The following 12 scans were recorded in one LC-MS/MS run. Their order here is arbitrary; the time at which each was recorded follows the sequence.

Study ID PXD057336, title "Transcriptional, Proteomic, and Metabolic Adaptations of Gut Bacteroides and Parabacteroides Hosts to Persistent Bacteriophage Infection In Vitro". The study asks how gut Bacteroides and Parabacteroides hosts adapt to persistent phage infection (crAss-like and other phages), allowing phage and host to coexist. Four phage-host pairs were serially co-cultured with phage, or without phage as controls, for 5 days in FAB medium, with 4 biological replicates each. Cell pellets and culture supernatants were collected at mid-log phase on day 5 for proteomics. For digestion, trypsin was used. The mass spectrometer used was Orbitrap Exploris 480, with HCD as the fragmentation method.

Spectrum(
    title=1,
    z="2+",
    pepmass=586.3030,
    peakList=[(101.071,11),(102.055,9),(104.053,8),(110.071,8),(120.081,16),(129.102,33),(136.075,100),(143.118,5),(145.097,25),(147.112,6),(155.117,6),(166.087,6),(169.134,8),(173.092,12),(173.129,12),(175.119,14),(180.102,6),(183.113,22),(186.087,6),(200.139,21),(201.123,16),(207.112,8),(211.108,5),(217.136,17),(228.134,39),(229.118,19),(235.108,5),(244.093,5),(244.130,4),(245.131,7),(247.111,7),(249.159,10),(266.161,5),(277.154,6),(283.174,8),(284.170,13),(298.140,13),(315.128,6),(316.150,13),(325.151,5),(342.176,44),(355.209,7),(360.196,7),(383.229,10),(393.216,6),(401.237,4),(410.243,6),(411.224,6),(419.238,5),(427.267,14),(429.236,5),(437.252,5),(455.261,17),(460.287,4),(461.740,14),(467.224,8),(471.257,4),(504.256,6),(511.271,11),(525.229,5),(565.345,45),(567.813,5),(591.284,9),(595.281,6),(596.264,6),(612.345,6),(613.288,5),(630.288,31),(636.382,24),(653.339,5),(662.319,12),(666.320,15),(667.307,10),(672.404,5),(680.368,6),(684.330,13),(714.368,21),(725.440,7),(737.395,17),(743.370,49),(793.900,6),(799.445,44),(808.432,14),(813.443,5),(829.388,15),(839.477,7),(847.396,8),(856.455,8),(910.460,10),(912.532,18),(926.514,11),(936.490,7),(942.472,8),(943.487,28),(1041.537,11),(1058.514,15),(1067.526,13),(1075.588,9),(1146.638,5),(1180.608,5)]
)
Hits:
- LDSIIYYER [99%]
Annotated peaks: 175.119 (y1), 467.224 (y3), 630.288 (y4), 743.370 (y5), 856.455 (y6), 943.487 (y7), 1058.514 (y8), 229.118 (b2), 316.150 (b3), 429.236 (b4), 211.108 (b2-H2O), 298.140 (b3-H2O), 411.224 (b4-H2O), 201.123 (a2), 401.237 (a4), 102.055 (E immonium), 136.075 (Y immonium)
Apparently also in the isolation window: QVANEAAYLYAPLAHK [z=3] - 147.112 (y1), 228.134 (b2), 284.170 (y2), 355.209 (y3), 565.345 (y5), 636.382 (y6), 684.330 (b7), 799.445 (y7), 847.396 (b8), 912.532 (y8), 1075.588 (y9)
Recorded at 66.3 min

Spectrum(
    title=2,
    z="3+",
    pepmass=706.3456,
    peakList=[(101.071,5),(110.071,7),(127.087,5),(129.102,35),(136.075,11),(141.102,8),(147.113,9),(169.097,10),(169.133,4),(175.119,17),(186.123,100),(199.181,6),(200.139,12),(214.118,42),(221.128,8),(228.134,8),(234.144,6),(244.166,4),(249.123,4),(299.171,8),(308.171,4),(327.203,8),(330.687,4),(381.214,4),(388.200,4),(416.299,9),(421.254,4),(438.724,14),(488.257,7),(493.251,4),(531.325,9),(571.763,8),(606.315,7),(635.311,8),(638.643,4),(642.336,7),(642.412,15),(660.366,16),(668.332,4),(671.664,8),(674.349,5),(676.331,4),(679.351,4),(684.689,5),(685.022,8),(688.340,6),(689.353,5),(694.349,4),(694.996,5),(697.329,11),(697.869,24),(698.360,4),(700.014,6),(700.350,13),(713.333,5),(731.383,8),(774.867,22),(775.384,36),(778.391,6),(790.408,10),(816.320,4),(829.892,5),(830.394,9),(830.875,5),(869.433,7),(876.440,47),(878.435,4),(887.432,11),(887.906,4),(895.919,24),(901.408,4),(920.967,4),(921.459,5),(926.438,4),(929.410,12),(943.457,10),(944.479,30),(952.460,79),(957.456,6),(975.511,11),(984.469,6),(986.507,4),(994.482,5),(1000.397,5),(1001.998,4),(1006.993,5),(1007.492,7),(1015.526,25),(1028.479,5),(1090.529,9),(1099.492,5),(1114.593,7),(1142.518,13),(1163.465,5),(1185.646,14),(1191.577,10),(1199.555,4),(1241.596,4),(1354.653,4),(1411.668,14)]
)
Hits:
- NVLNQHGYTDVTDEDIKR [99%]
Annotated peaks: 175.119 (y1), 416.299 (y3), 531.325 (y4), 660.366 (y5), 330.687 (y5^2), 388.200 (y6^2), 876.440 (y7), 438.724 (y7^2), 975.511 (y8), 488.257 (y8^2), 1090.529 (y9), 1191.577 (y10), 1354.653 (y11), 1411.668 (y12), 774.867 (y13^2), 895.919 (y15^2), 952.460 (y16^2), 635.311 (y16^3), 1001.998 (y17^2), 668.332 (y17^3), 214.118 (b2), 327.203 (b3), 926.438 (b8), 1142.518 (b10), 571.763 (b10^2), 1241.596 (b11), 200.139 (y3-NH3^2), 697.329 (y12-H2O^2), 829.892 (y14-H2O^2), 943.457 (y16-H2O^2), 186.123 (a2), 700.350 (prec-H2O^3), 493.251 (LNQH internal), 101.071 (Q immonium), 110.071 (H immonium), 136.075 (Y immonium), 830.394 (y14-H2O^2 13C)
Apparently also in the isolation window: QVAVAGGVSANNGLR [z=2] - 228.134 (b2), 299.171 (b3), 731.383 (y7), 1015.526 (y11), 1114.593 (y12)
Recorded at 49.4 min

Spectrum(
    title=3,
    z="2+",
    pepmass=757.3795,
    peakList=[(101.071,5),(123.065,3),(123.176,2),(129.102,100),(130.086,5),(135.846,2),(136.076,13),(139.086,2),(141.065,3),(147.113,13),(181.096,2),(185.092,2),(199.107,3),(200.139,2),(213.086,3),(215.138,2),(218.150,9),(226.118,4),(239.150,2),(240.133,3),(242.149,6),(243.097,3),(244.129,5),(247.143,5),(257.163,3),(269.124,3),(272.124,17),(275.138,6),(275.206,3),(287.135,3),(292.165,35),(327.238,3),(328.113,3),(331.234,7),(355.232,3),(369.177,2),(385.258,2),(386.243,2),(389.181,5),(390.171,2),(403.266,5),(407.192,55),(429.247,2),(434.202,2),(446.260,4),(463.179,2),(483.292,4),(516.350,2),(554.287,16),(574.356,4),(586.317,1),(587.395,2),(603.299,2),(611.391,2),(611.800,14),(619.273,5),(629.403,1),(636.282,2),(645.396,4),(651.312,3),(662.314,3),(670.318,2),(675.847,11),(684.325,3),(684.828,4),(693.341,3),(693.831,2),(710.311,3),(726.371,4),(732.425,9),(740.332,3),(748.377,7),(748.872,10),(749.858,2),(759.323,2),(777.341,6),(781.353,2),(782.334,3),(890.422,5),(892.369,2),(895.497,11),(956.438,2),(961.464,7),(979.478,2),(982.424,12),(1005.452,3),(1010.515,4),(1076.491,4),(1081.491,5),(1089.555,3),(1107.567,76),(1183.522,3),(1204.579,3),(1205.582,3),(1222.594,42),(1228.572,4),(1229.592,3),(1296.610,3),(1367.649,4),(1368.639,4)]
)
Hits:
- YKDPDYSAKDLAK [99%]
Annotated peaks: 147.113 (y1), 218.150 (y2), 331.234 (y3), 446.260 (y4), 574.356 (y5), 645.396 (y6), 732.425 (y7), 1010.515 (y9), 1107.567 (y10), 554.287 (y10^2), 1222.594 (y11), 611.800 (y11^2), 675.847 (y12^2), 292.165 (b2), 407.192 (b3), 619.273 (b5), 782.334 (b6), 1183.522 (b10), 1296.610 (b11), 1367.649 (b12), 684.325 (b12^2), 129.102 (y1-H2O), 130.086 (y1-NH3), 200.139 (y2-H2O), 1089.555 (y10-H2O), 1204.579 (y11-H2O), 275.138 (b2-NH3), 389.181 (b3-H2O), 748.377 (prec-H2O^2), 748.872 (prec-NH3^2), 185.092 (DP-CO internal), 213.086 (DP internal), 244.129 (KD internal), 328.113 (DPD internal), 463.179 (PDYS internal), 662.314 (PDYSAK internal), 136.076 (Y immonium), 684.828 (b12^2 13C), 1205.582 (y11-H2O 13C)
Recorded at 39.7 min

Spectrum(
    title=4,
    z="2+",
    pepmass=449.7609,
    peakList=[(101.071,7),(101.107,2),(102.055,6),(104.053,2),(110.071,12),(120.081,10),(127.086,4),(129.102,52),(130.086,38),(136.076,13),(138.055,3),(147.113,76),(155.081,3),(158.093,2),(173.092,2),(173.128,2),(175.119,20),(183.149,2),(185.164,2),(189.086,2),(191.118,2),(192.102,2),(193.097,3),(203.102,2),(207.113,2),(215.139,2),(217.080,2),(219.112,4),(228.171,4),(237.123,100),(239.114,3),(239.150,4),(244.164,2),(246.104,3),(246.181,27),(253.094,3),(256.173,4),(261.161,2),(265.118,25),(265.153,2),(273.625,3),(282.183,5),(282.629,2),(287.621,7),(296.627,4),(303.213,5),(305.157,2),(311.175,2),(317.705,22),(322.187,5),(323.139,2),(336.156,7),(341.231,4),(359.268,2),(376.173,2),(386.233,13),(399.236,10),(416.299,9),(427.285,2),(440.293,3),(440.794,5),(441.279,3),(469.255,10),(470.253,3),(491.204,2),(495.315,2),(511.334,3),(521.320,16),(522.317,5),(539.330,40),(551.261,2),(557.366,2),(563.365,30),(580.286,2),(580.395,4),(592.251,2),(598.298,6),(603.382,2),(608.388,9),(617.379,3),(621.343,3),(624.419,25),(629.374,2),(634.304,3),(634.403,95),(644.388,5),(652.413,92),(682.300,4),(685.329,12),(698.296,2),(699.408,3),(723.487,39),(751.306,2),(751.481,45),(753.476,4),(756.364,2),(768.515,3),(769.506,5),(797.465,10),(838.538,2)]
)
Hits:
- TYAFIKR [99%]
Annotated peaks: 175.119 (y1), 303.213 (y2), 416.299 (y3), 563.365 (y4), 634.403 (y5), 317.705 (y5^2), 797.465 (y6), 399.236 (y6^2), 265.118 (b2), 336.156 (b3), 158.093 (y1-NH3), 617.379 (y5-NH3), 237.123 (a2), 101.107 (K immonium), 120.081 (F immonium), 136.076 (Y immonium)
Apparently also in the isolation window: THHDTASEFFR [z=3] - 239.114 (b2), 322.187 (y2), 376.173 (b3), 469.255 (y3), 598.298 (y4), 685.329 (y5), 756.364 (y6)
Recorded at 42.9 min

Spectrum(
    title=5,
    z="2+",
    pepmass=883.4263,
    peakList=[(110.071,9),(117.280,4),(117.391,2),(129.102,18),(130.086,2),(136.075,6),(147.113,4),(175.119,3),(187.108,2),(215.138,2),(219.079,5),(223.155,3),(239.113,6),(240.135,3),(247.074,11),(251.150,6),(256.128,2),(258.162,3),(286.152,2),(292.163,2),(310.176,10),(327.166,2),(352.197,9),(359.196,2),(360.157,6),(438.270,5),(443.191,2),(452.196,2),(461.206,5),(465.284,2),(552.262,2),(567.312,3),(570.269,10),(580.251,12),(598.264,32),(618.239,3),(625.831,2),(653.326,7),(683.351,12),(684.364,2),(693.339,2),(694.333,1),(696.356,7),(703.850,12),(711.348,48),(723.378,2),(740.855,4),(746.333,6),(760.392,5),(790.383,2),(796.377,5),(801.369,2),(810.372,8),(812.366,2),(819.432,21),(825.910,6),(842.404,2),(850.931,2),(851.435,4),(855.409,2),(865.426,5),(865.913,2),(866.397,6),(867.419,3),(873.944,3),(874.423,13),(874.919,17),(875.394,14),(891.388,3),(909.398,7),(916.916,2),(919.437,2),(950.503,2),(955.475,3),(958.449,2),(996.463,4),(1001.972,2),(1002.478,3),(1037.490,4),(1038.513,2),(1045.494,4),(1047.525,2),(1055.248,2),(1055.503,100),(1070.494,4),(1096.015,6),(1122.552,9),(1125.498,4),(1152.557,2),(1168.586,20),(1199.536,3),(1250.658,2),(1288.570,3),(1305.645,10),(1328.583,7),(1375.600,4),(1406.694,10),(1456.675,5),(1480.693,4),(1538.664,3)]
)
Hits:
- DMITHIPFDEEKYK [99%]
Annotated peaks: 147.113 (y1), 310.176 (y2), 438.270 (y3), 567.312 (y4), 696.356 (y5), 958.449 (y7), 1055.503 (y8), 1168.586 (y9), 1305.645 (y10), 653.326 (y10^2), 1406.694 (y11), 703.850 (y11^2), 760.392 (y12^2), 825.910 (y13^2), 247.074 (b2), 360.157 (b3), 461.206 (b4), 598.264 (b5), 711.348 (b6), 955.475 (b8), 1070.494 (b9), 1199.536 (b10), 1328.583 (b11), 1456.675 (b12), 810.372 (b13^2), 129.102 (y1-H2O), 130.086 (y1-NH3), 292.163 (y2-H2O), 1037.490 (y8-H2O), 443.191 (b4-H2O), 580.251 (b5-H2O), 693.339 (b6-H2O), 790.383 (b7-H2O), 801.369 (b13-H2O^2), 219.079 (a2), 570.269 (a5), 683.351 (a6), 874.423 (prec-H2O^2), 874.919 (prec-NH3^2), 215.138 (IT internal), 223.155 (HI-CO internal), 239.113 (TH internal), 251.150 (HI internal), 352.197 (ITH internal), 465.284 (ITHI internal), 618.239 (PFDEE internal), 746.333 (PFDEEK internal), 110.071 (H immonium), 136.075 (Y immonium)
Apparently also in the isolation window: QTYSYEEAYEESLR [z=2] - 175.119 (y1), 796.377 (y6), 867.419 (y7), 996.463 (y8), 1125.498 (y9), 1288.570 (y10), 1375.600 (y11), 1538.664 (y12)
Recorded at 64.2 min

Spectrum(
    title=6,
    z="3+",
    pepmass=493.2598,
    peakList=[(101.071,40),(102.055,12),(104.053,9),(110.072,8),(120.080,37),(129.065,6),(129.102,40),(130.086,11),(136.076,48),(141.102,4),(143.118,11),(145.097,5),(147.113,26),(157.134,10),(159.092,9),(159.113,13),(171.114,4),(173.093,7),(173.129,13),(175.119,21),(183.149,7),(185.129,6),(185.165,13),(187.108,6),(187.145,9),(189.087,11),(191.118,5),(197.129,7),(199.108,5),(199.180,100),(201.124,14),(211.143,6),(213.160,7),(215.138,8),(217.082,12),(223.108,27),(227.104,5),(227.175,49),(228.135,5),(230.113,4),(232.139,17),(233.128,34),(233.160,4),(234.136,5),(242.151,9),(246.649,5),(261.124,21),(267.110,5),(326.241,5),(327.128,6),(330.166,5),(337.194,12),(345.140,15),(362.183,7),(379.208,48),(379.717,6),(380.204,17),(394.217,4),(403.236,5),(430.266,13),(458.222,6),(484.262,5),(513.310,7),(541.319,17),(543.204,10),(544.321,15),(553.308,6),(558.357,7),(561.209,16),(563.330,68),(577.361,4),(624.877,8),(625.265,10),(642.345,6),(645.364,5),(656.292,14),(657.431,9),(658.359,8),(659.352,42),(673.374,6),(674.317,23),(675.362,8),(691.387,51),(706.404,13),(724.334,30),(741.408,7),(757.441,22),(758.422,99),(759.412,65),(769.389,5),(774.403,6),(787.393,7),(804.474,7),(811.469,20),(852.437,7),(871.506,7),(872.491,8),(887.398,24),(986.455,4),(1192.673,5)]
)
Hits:
- SEQTDLLQALFGR [99%]
Annotated peaks: 175.119 (y1), 232.139 (y2), 379.208 (y3), 246.649 (y4^2), 563.330 (y5), 691.387 (y6), 804.474 (y7), 217.082 (b2), 345.140 (b3), 561.209 (b5), 787.393 (b7), 362.183 (y3-NH3), 327.128 (b3-H2O), 543.204 (b5-H2O), 656.292 (b6-H2O), 189.087 (a2), 330.166 (TDL internal), 458.222 (QTDL internal), 101.071 (Q immonium), 102.055 (E immonium), 120.080 (F immonium)
Recorded at 111.7 min

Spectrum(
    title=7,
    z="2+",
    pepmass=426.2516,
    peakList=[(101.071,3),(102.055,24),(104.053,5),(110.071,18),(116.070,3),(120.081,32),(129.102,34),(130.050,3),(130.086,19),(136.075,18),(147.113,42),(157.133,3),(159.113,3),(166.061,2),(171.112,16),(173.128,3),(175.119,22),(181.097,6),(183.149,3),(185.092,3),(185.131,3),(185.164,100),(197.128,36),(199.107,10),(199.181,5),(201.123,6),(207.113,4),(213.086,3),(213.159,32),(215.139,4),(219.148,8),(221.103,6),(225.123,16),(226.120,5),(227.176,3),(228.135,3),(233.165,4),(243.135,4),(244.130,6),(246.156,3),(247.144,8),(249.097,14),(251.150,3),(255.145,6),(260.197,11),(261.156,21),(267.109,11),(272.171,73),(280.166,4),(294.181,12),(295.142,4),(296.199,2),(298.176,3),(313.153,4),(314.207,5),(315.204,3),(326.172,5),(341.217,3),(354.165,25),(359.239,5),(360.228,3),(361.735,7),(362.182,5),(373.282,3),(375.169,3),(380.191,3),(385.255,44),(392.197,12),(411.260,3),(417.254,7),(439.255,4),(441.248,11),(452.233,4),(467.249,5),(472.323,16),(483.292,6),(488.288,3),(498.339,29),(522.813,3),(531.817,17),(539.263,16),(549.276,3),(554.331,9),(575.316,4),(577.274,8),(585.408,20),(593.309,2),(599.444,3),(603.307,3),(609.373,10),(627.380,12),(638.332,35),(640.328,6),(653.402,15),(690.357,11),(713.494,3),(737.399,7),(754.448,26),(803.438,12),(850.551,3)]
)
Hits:
- (-17.03)-QLELLPR [99%]
Annotated peaks: 175.119 (y1), 272.171 (y2), 385.255 (y3), 498.339 (y4), 627.380 (y5), 225.123 (b2), 354.165 (b3), 467.249 (b4), 255.145 (y2-NH3), 609.373 (y5-H2O), 361.735 (y6-H2O^2), 207.113 (b2-H2O), 197.128 (a2), 326.172 (a3), 439.255 (a4), 101.071 (Q immonium), 102.055 (E immonium)
Apparently also in the isolation window: VLPDHNLLLIK [z=3] - 147.113 (y1), 213.159 (b2), 260.197 (y2), 373.282 (y3), 599.444 (y5), 713.494 (y6), 850.551 (y7)
Recorded at 98.2 min

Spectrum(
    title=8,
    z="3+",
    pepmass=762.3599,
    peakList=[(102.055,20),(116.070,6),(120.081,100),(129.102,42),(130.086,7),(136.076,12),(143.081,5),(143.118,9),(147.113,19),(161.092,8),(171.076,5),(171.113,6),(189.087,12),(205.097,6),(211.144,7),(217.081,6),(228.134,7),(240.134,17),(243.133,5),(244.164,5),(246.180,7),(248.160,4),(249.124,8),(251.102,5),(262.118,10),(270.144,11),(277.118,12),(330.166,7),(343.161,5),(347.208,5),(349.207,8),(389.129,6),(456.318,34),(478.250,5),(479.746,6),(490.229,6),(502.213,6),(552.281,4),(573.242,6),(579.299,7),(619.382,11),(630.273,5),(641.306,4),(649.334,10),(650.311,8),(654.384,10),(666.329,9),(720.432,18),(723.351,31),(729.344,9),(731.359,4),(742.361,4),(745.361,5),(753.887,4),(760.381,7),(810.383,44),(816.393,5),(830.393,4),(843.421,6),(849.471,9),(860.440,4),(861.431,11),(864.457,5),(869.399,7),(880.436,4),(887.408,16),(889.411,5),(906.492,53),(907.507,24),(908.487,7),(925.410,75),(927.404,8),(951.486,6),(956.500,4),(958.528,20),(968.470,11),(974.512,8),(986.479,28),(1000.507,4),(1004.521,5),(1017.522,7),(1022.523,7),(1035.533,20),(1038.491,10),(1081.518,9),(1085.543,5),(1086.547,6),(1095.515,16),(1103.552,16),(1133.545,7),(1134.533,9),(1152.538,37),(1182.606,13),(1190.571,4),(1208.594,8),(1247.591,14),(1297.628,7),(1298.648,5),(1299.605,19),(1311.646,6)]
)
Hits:
- EKPMC(+57.02)IAGVFGGLDSGSTETTK [99%]
Annotated peaks: 147.113 (y1), 248.160 (y2), 349.207 (y3), 478.250 (y4), 579.299 (y5), 666.329 (y6), 723.351 (y7), 810.383 (y8), 925.410 (y9), 1038.491 (y10), 1095.515 (y11), 1152.538 (y12), 1299.605 (y13), 650.311 (y13^2), 830.393 (b7), 887.408 (b8), 986.479 (b9), 1133.545 (b10), 1190.571 (b11), 1247.591 (b12), 129.102 (y1-H2O), 130.086 (y1-NH3), 116.070 (y2-NH3^2), 1134.533 (y12-H2O), 641.306 (y13-H2O^2), 240.134 (b2-H2O), 869.399 (b8-H2O), 968.470 (b9-H2O), 729.344 (b14-H2O^2), 102.055 (a1), 143.118 (GL-CO internal), 171.113 (GL internal), 205.097 (FG internal), 228.134 (AGV internal), 262.118 (FGG internal), 343.161 (GGLD internal), 389.129 (PMC(+57.02) internal), 502.213 (PMC(+57.02)I internal), 630.273 (PMC(+57.02)IAG internal), 120.081 (F immonium)
Apparently also in the isolation window: STVNTKETIEFEGETYPLVK [z=3] - 189.087 (b2), 246.180 (y2), 456.318 (y4), 619.382 (y5), 720.432 (y6), 760.381 (b7), 849.471 (y7), 861.431 (b8), 906.492 (y8), 974.512 (b9), 1035.533 (y9), 1103.552 (b10), 1182.606 (y10), 1311.646 (y11)
Recorded at 75.5 min

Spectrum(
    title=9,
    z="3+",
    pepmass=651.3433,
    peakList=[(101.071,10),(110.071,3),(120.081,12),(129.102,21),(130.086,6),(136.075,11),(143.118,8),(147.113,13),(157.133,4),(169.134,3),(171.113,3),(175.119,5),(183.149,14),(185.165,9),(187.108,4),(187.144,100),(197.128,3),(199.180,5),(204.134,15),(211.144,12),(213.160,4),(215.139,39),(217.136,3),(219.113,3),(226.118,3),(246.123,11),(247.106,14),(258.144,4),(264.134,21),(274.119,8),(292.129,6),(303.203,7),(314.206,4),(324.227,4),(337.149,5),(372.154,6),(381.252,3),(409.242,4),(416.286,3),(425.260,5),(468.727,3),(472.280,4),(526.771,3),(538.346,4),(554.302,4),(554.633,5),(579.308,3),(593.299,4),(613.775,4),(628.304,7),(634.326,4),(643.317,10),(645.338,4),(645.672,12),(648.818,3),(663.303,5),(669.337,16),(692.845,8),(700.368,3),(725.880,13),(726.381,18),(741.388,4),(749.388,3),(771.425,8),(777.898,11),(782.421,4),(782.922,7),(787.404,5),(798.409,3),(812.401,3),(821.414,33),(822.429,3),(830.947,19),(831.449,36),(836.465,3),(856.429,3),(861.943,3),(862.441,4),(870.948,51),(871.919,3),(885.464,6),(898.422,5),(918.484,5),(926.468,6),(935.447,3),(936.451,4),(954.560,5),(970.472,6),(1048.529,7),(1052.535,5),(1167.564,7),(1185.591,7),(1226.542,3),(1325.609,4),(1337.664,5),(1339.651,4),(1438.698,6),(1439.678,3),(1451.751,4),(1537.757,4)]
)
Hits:
- QYPLLGIDSETRPSFTK [99%]
Annotated peaks: 147.113 (y1), 579.308 (y5), 836.465 (y7), 1052.535 (y9), 526.771 (y9^2), 1167.564 (y10), 1337.664 (y12), 669.337 (y12^2), 725.880 (y13^2), 782.421 (y14^2), 830.947 (y15^2), 554.302 (y15^3), 292.129 (b2), 129.102 (y1-H2O), 130.086 (y1-NH3), 822.429 (y15-NH3^2), 274.119 (b2-H2O), 372.154 (b3-NH3), 101.071 (a1), 264.134 (a2), 645.338 (prec-H2O^3), 324.227 (PLL internal), 381.252 (PLLG internal), 120.081 (F immonium), 136.075 (Y immonium), 554.633 (y15^3 13C), 726.381 (y13^2 13C), 782.922 (y14^2 13C), 831.449 (y15^2 13C)
Recorded at 73.7 min

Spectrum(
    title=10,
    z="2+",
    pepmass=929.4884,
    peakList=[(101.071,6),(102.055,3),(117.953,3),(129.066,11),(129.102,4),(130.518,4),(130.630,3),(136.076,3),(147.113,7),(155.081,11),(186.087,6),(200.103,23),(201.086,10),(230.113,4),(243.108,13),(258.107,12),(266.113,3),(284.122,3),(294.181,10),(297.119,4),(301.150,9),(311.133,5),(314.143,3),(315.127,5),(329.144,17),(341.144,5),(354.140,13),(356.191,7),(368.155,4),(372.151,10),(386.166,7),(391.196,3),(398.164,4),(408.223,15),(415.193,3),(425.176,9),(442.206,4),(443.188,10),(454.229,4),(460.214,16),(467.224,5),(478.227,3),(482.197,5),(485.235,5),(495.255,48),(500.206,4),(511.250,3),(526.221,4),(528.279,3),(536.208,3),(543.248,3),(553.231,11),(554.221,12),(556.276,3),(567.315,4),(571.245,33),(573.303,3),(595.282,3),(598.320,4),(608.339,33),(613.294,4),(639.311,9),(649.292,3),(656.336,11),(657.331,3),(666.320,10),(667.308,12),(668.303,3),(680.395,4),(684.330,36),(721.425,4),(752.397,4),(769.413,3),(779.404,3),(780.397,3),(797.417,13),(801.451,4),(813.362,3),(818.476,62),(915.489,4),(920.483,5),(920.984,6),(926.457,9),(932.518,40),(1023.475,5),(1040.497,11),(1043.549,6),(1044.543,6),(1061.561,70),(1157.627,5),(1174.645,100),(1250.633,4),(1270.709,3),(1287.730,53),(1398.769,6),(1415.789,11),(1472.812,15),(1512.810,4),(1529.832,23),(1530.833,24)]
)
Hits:
- AGAEGGQIIENPILSNFK [99%]
Annotated peaks: 147.113 (y1), 294.181 (y2), 408.223 (y3), 495.255 (y4), 608.339 (y5), 721.425 (y6), 818.476 (y7), 932.518 (y8), 1061.561 (y9), 1174.645 (y10), 1287.730 (y11), 1415.789 (y12), 1472.812 (y13), 1529.832 (y14), 129.066 (b2), 200.103 (b3), 329.144 (b4), 386.166 (b5), 443.188 (b6), 571.245 (b7), 684.330 (b8), 797.417 (b9), 926.457 (b10), 1040.497 (b11), 1250.633 (b13), 129.102 (y1-H2O), 391.196 (y3-NH3), 478.227 (y4-NH3), 801.451 (y7-NH3), 915.489 (y8-NH3), 1043.549 (y9-H2O), 1044.543 (y9-NH3), 1157.627 (y10-NH3), 1270.709 (y11-NH3), 1398.769 (y12-NH3), 1512.810 (y14-NH3), 311.133 (b4-H2O), 368.155 (b5-H2O), 425.176 (b6-H2O), 553.231 (b7-H2O), 554.221 (b7-NH3), 666.320 (b8-H2O), 667.308 (b8-NH3), 779.404 (b9-H2O), 1023.475 (b11-NH3), 101.071 (a2), 301.150 (a4), 415.193 (a6), 543.248 (a7), 656.336 (a8), 920.483 (prec-H2O^2), 186.087 (GQ internal), 201.086 (AE internal), 243.108 (GGQ internal), 258.107 (GAE internal), 315.127 (GAEG internal), 341.144 (ENP internal), 356.191 (GGQI internal), 372.151 (EGGQ internal), 454.229 (IENP internal), 102.055 (E immonium), 920.984 (prec-H2O^2 13C), 1530.833 (y14 13C)
Recorded at 88.9 min

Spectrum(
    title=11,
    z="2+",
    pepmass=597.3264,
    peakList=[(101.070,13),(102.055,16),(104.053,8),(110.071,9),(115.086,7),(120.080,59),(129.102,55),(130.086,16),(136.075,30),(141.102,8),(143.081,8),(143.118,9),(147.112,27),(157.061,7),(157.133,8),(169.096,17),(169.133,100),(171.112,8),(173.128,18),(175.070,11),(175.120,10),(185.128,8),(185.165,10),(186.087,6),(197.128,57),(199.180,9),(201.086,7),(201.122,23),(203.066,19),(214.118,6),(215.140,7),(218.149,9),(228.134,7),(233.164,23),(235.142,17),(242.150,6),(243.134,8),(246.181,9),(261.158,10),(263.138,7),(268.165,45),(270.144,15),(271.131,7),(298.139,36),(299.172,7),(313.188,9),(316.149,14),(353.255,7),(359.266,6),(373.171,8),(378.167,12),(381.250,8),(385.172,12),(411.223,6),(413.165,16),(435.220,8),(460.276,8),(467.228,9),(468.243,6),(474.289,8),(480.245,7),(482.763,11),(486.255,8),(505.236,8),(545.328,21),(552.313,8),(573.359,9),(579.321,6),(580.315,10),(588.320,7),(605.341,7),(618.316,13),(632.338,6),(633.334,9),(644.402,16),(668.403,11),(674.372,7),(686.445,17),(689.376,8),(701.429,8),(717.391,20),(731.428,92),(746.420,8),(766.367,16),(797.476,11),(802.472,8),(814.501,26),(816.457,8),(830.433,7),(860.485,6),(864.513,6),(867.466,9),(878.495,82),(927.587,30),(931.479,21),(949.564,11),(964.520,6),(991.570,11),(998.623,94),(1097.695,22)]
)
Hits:
- DSLFSVADIVK [99%]
Annotated peaks: 147.112 (y1), 246.181 (y2), 359.266 (y3), 474.289 (y4), 545.328 (y5), 644.402 (y6), 731.428 (y7), 878.495 (y8), 203.066 (b2), 316.149 (b3), 129.102 (y1-H2O), 130.086 (y1-NH3), 860.485 (y8-H2O), 298.139 (b3-H2O), 175.070 (a2), 588.320 (prec-H2O^2), 373.171 (SVAD internal), 435.220 (SLFS internal), 120.080 (F immonium)
Recorded at 106.4 min

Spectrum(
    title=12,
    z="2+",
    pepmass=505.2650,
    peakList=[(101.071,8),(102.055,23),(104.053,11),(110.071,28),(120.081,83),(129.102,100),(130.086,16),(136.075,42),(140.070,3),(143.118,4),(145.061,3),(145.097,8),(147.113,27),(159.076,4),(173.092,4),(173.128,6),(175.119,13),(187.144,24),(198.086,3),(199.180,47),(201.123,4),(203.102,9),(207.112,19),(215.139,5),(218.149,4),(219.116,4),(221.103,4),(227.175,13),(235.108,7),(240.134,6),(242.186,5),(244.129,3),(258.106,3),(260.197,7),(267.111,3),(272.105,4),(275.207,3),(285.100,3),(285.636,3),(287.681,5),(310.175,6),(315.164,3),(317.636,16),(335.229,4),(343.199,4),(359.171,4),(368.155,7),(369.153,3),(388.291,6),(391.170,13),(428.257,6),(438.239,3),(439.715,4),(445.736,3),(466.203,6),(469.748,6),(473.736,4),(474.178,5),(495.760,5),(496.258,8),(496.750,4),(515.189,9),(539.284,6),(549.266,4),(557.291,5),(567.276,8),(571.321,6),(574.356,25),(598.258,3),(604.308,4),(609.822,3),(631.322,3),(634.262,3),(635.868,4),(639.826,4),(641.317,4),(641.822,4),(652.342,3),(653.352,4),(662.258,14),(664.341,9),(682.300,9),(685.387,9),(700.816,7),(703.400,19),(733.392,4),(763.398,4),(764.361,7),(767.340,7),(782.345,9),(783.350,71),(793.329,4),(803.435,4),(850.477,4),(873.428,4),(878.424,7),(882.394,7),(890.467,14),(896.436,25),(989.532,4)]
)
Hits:
- ILTDEQYK [99%]
Annotated peaks: 147.113 (y1), 310.175 (y2), 438.239 (y3), 567.276 (y4), 682.300 (y5), 783.350 (y6), 896.436 (y7), 227.175 (b2), 129.102 (y1-H2O), 130.086 (y1-NH3), 549.266 (y4-H2O), 878.424 (y7-H2O), 439.715 (y7-H2O^2), 199.180 (a2), 496.258 (prec-H2O^2), 496.750 (prec-NH3^2), 474.178 (TDEQ internal), 101.071 (Q immonium), 102.055 (E immonium), 136.075 (Y immonium)
Apparently also in the isolation window: TEHM(+15.99)FFEGEKIK [z=3] - 260.197 (y2), 368.155 (b3), 388.291 (y3), 515.189 (b4), 574.356 (y5), 662.258 (b5), 703.400 (y6)
Recorded at 43.6 min